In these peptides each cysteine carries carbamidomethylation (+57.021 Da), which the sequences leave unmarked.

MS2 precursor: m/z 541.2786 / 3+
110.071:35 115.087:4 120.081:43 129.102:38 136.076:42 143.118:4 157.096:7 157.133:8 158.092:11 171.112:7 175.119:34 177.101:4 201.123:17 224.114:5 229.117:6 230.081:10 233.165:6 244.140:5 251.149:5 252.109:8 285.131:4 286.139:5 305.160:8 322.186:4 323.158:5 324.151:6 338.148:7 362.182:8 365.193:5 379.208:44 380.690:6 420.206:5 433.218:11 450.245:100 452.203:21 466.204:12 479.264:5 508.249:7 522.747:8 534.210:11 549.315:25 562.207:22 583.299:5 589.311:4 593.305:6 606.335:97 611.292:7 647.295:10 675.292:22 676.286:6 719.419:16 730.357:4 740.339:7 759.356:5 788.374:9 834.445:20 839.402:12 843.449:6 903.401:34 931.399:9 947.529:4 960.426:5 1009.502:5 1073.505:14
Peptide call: YM[Oxidation]NHLIDIGVAGFR
Est. probability: 0.99
PTMs: oxidation on M2
Formula: C73H112N20O20S
Calculated monoisotopic mass: 1620.8082 Da
Precursor neutral mass: 1620.814 Da
Residues the ladder does not order: Y1-H4
Peak annotations: 175.12 (y1 +R) | 322.19 (y2 +F) | 379.21 (y3 +G) | 450.25 (y4 +A) | 549.32 (y5 +V) | 606.34 (y6 +G) | 719.42 (y7 +I) | 834.45 (y8 +D) | 947.53 (y9 +I) | 562.21 (b4) | 675.29 (b5 +L) | 338.15 (b5(2+)) | 788.37 (b6 +I) | 903.40 (b7 +D) | 452.20 (b7(2+)) | 1073.51 (b9 +IG) | 158.09 (y1-NH3) | 305.16 (y2-NH3) | 362.18 (y3-NH3) | 433.22 (y4-NH3) | 589.31 (y6-NH3) | 611.29 (b5-CH4SO) | 839.40 (b7-CH4SO) | 1009.50 (b9-CH4SO) | 534.21 (a4) | 647.30 (a5) | 129.10 (internal GV-CO) | 143.12 (internal IG-CO) | 157.10 (internal GV) | 171.11 (internal IG) | 201.12 (internal ID-CO) | 224.11 (internal NH-CO) | 229.12 (internal ID) | 251.15 (internal HL) | 252.11 (internal NH) | 286.14 (internal DIG) | 365.19 (internal NHL) | 479.26 (internal HLID) | 110.07 (immonium H) | 120.08 (immonium F) | 136.08 (immonium Y)

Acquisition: The sample is from Homo sapiens. The sample: material: urine; clinical group: healthy; extract: protein fraction (ultrafiltration retentate, digested); fraction: fraction 7-9; method: LC-MS/MS, Q Exactive. Fragmented by HCD.